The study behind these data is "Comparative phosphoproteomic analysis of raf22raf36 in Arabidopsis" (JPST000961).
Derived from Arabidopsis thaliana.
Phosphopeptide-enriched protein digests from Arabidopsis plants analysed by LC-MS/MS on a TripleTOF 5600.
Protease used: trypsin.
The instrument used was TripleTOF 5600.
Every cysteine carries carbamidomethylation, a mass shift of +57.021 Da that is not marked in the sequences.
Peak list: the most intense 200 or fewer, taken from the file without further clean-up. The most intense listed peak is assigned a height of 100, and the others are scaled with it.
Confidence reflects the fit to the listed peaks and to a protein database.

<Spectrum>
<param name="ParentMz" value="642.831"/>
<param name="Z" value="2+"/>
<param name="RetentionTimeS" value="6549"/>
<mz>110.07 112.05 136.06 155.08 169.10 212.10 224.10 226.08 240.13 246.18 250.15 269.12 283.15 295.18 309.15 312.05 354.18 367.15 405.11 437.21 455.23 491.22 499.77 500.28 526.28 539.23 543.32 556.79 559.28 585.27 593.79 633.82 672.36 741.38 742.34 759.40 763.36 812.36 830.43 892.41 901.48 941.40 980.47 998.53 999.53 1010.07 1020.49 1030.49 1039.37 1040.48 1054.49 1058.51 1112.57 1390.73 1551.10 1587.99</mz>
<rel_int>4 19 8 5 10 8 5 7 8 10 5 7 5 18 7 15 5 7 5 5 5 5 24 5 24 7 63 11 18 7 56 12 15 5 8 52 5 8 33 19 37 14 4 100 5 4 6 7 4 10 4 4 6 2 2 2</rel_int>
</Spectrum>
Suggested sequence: ATNPAASEPGTIR
Conf.: near certain
Close rivals: nothing close
PTMs: none | Molecular formula: C53H89N17O20 | Share of listed intensity explained: 54% | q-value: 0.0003 | Protein match: Nucleoside diphosphate kinase 1 (NDK1, P39207) | Protein's organism: Arabidopsis thaliana | Neutral mass: 1283.647 Da | Termini: one end was not made by the enzyme | Order taken from the database: A1-T2, P9-R13
Identified fragments:
- 998.53: y10
- 543.32: y5
- 759.40: y7
- 901.48: y9
- 830.43: y8
- 499.77: y10++
- 672.36: y6
- 633.82: precursor-H2O++
- 556.79: y11++
- 169.10: PA internal
- 212.10: NP internal
- 742.34: b8
- 367.15: b4-NH3
- 1112.57: y11
- 437.21: b5-H2O
- 455.23: b5
- 741.38: y7-H2O
- 999.53: y10 isotope